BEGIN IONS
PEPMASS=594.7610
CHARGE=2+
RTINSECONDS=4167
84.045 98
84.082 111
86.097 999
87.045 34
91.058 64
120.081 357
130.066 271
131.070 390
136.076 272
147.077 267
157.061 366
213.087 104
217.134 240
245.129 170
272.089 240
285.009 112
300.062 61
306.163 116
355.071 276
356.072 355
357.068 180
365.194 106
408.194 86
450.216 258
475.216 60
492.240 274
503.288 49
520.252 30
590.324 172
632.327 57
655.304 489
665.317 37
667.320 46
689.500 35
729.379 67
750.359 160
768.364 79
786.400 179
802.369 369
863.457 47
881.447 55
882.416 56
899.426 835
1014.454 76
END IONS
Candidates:
1. SSDPFYWMR: 99%
Modified residues: none | Chemical formula: C55H73N13O15S | Calculated monoisotopic mass: 1187.5070 Da | Error: +0.4 ppm | Explained intensity: 53% | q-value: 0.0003 | Protein: Protein transport protein SEC61 subunit alpha (PF3D7_1346100, Q8IDN6) | Protein positions: 57-65 | Observed mass: 1187.507 Da | Stretches of unproven order: M8-R9
What each peak is:
306.16 y2
492.24 y3
655.30 y4
802.37 y5
899.43 y6
450.22 y6²⁺
1014.45 y7
475.22 y3-NH3
157.06 b2-H2O
272.09 b3-H2O
147.08 a2
213.09 internal-DP
217.13 internal-PF-CO
245.13 internal-PF
408.19 internal-PFY
120.08 F immonium
136.08 Y immonium
Likely interfering peptide: DHPLGFTILGPEENIK/3 at m/z 593.98, with b5 520.25, y5 632.33, b6 667.32, y6 729.38, b7 768.36, y7 786.40

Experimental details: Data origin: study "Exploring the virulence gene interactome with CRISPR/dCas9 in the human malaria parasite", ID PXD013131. Sample: Plasmodium falciparum 3D7. Experimental condition: strain: 3D7. The peptides come from proteins digested with trypsin. Peptides were fragmented with HCD and the spectra were recorded on Q Exactive HF-X.